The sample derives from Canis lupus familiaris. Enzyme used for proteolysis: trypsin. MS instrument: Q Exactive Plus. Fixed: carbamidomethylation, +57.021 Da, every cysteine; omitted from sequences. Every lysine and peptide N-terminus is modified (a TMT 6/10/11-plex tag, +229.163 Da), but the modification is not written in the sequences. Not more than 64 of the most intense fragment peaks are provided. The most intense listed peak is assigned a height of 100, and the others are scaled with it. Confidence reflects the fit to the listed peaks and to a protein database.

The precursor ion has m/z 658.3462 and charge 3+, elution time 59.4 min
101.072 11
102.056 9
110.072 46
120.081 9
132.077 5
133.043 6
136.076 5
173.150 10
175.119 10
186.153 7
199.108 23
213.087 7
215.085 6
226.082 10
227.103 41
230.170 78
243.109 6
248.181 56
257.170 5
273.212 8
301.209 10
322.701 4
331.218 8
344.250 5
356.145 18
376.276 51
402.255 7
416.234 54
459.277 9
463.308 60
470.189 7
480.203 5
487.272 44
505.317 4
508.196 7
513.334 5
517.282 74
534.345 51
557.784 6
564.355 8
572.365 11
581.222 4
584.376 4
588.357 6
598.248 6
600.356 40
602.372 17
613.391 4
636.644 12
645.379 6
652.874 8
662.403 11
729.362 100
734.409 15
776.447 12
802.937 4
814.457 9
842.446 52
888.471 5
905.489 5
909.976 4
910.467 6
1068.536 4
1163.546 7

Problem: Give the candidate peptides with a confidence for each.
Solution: TADPDLPEENQASK
ID confidence: very strong, 99%

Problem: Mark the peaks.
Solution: b5 (729.36); cleaved tag (230.17); b3 (517.28); y2 (463.31); b6 (842.45); y3 (534.35); y1 (376.28); int PEE (356.15); y5 (776.45); y4 (662.40); immonium Q (101.07); a6 (814.46); immonium E (102.06); b1 (331.22); b2 (402.26); int PEEN (470.19); y8-NH3^2 (557.78); y4-NH3 (645.38); int PEENQ (598.25); y6-NH3 (888.47); y6 (905.49); b8 (1068.54); y4-H2O^2 (322.70)